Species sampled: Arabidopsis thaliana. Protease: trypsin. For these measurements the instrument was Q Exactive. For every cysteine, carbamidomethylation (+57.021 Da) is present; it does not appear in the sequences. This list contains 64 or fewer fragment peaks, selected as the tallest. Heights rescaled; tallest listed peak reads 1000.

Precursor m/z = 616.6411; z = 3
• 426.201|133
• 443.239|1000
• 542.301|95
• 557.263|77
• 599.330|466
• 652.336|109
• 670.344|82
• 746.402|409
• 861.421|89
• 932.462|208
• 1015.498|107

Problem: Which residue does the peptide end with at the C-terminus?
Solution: Residue: arginine (R).

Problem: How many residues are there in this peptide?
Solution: 17 residues long.

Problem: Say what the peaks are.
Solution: 443.239 [y4], 542.301 [y5], 599.330 [y6], 746.402 [y7], 861.421 [y8], 932.462 [y9], 557.263 [b5], 670.344 [b6], 1015.498 [y10-CH4SO], 652.336 [b6-H2O]

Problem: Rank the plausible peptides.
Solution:
* EAIDQIVM[+15.9949]ADFGVPGNR, probability 0.99